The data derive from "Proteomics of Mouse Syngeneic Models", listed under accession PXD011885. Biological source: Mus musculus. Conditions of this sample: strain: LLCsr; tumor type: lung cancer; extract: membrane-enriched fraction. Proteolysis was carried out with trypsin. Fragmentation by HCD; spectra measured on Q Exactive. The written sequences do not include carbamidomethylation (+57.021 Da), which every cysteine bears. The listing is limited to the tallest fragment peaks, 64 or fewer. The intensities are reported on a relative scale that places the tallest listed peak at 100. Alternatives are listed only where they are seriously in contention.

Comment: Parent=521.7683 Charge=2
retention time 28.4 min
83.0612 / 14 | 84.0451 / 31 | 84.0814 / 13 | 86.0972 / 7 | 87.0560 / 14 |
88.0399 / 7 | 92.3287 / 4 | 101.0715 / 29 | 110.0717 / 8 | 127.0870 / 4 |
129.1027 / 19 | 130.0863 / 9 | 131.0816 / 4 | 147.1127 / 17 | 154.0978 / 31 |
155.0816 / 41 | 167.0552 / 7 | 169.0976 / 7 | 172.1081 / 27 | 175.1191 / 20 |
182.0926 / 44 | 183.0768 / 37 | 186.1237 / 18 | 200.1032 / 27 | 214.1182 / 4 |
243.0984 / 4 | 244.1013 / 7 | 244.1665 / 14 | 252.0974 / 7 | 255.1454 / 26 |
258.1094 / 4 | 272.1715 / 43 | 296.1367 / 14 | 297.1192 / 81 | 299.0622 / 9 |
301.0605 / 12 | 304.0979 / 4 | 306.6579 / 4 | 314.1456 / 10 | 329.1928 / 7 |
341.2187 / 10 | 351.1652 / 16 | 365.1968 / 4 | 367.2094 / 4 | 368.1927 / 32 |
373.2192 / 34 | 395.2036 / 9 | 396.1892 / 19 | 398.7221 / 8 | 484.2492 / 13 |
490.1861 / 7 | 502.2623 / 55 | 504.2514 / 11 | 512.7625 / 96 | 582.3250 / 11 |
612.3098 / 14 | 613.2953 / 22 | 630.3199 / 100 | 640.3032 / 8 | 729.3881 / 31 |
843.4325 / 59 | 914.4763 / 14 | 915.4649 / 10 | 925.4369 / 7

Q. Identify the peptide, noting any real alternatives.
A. QANVQETPR (99%)

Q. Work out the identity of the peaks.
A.
m/z 84.0451: immonium E-H2O
m/z 87.0560: immonium N
m/z 101.0715: a(1)
m/z 172.1081: a(2)
m/z 175.1191: y(1)
m/z 182.0926: b(2)-H2O
m/z 183.0768: b(2)-NH3
m/z 186.1237: internal-NV-CO
m/z 200.1032: b(2)
m/z 214.1182: internal-NV
m/z 255.1454: y(2)-NH3
m/z 258.1094: internal-QE
m/z 272.1715: y(2)
m/z 296.1367: b(3)-H2O
m/z 297.1192: b(3)-NH3
m/z 306.6579: y(5)-H2O 2+
m/z 314.1456: b(3)
m/z 365.1968: y(6) 2+
m/z 373.2192: y(3)
m/z 395.2036: b(4)-H2O
m/z 396.1892: b(4)-NH3
m/z 484.2492: y(4)-H2O
m/z 502.2623: y(4)
m/z 512.7625: precursor-H2O 2+
m/z 612.3098: y(5)-H2O
m/z 613.2953: y(5)-NH3
m/z 630.3199: y(5)
m/z 729.3881: y(6)
m/z 843.4325: y(7)
m/z 914.4763: y(8)

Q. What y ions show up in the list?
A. y1, y2, y3, y4, y5, y6, y7 and y8.